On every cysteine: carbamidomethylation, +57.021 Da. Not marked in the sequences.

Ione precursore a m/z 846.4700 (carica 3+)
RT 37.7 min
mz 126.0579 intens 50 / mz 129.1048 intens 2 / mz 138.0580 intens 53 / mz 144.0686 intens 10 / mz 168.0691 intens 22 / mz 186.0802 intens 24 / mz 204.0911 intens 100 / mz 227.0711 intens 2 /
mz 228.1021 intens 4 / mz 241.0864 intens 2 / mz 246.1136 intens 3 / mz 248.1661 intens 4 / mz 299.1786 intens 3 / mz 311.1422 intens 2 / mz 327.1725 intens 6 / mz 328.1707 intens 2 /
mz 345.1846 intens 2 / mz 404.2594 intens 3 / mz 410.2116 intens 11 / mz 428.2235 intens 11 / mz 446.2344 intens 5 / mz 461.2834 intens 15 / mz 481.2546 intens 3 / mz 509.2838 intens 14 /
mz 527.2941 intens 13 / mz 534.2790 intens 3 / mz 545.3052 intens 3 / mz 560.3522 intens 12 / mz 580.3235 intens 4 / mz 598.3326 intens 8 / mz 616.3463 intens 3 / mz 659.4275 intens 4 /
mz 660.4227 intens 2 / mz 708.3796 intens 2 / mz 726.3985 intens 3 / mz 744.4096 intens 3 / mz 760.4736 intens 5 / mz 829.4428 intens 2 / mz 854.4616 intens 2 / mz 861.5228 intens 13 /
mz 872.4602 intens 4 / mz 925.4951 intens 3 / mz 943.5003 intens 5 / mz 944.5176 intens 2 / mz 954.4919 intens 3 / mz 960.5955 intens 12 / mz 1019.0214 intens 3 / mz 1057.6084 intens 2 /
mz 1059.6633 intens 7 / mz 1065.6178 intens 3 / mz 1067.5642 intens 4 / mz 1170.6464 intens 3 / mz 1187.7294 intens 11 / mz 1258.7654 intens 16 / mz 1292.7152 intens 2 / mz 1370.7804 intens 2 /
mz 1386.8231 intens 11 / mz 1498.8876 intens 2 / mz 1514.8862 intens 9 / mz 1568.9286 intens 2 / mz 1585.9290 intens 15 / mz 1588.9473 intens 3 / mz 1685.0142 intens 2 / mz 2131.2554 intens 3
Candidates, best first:
- [Carbamyl]-VHKSGTVTVAQQAQVVTTVVGGVTK: tentative
Measured neutral mass: 2536.388 Da
Fragment ions: b(6)++ (327.1725); b(21)++ (1067.5642); b(5)-H2O (534.2790)

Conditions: Sample origin: Homo sapiens. Fragmentation technique: HCD.